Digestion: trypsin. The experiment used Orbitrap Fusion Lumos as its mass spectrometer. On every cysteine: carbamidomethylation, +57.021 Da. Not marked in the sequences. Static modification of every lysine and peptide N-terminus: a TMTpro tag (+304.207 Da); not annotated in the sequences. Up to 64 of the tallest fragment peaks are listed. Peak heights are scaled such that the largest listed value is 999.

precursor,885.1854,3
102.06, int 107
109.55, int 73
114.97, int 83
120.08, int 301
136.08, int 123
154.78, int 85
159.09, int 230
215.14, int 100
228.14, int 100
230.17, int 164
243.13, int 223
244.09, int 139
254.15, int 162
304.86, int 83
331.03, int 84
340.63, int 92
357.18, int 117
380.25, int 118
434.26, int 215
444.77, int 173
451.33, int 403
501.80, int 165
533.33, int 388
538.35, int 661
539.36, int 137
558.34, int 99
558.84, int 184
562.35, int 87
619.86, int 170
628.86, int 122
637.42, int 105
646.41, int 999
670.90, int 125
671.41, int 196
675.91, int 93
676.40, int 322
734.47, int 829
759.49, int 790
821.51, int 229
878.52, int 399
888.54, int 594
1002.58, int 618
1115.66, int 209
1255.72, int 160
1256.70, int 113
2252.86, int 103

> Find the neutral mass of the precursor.
It comes to 2652.534 Da, via (m/z − 1.00728) × 3.

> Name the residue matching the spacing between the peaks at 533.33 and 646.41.
For a gap of 113.08, the match is leucine or isoleucine (L/I), with residue mass 113.08.

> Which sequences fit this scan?
EVLLENLGTLEFLGSPVSK
Confidence: confident

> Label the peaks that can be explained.
102.06 -> immonium E | 120.08 -> immonium F | 215.14 -> int(TL) | 228.14 -> int(NL) | 243.13 -> int(LE) | 244.09 -> int(EN) | 357.18 -> int(LEN) | 434.26 -> b1 | 451.33 -> y1 | 533.33 -> b2 | 538.35 -> y2 | 637.42 -> y3 | 646.41 -> b3 | 734.47 -> y4 | 759.49 -> b4 | 821.51 -> y5 | 878.52 -> y6 | 888.54 -> b5 | 1002.58 -> b6 | 1115.66 -> b7 | 1255.72 -> b9-H2O | 1256.70 -> b9-NH3

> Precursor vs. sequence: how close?
The theoretical m/z is 885.1818, which gives an error of +4.1 ppm.

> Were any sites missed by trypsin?
No missed cleavages.

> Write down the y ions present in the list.
y1, y2, y3, y4, y5 and y6.

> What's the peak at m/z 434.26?
m/z 434.26: b1, the first residue (E), charge 1+.